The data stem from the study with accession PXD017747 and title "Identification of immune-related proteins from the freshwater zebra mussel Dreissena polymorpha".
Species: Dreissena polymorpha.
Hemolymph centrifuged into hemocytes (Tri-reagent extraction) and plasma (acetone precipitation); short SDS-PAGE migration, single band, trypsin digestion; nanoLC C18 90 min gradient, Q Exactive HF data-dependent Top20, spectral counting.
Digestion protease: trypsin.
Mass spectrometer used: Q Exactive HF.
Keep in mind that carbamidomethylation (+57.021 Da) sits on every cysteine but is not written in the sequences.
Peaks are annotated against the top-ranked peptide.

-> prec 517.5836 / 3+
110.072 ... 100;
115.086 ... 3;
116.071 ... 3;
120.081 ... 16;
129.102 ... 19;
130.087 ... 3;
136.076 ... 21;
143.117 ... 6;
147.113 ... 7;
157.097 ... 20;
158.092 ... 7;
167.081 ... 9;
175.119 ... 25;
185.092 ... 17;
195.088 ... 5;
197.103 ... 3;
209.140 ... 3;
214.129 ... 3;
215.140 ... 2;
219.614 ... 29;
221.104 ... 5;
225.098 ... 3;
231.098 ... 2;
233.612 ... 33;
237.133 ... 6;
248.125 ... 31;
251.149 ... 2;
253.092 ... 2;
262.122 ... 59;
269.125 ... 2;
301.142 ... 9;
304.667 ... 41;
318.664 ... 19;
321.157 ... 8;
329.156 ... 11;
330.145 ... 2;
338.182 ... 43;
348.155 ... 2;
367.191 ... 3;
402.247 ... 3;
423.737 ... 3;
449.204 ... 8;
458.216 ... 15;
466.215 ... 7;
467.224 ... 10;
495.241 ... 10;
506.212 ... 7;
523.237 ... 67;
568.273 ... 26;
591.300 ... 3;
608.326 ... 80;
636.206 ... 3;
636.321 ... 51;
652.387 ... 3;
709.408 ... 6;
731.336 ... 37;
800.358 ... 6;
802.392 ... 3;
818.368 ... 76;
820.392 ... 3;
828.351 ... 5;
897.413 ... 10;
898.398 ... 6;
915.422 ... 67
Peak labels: 110.072 (H immonium); 136.076 (Y immonium); 157.097 (int(PS-CO)); 158.092 (y1-NH3); 167.081 (int(PS-H2O)); 175.119 (y1); 185.092 (int(PS)); 195.088 (int(HG)); 197.103 (b2-NH3); 214.129 (b2); 225.098 (b4-NH3²⁺); 231.098 (int(TE)); 233.612 (b4²⁺); 253.092 (int(DH)); 262.122 (b5²⁺); 318.664 (b6²⁺); 321.157 (y2-NH3); 329.156 (b3); 330.145 (int(PSY-H2O)); 338.182 (y2); 348.155 (int(PSY)); 367.191 (b7²⁺); 449.204 (y7-H2O²⁺); 458.216 (y7²⁺); 466.215 (b4); 467.224 (y3); 495.241 (a5); 506.212 (b5-NH3); 523.237 (b5); 568.273 (y4); 608.326 (a6); 636.321 (b6); 731.336 (y5); 800.358 (y6-H2O); 802.392 (b8-H2O); 818.368 (y6); 897.413 (y7-H2O); 898.398 (y7-NH3); 915.422 (y7)
Best hit: GRDHGLPSYTEYR
Certainty: almost certain
PTMs: none
Calculated mass: 1549.7274 Da
Matched intensity: 80%
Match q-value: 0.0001
Protein match: Peroxidasin (DPMN_039541, A0A9D4CW58)
Residues: 708-720
Organism: Dreissena polymorpha
Observed mass: 1549.729 Da
Order not fixed by the main ion series: G1-R2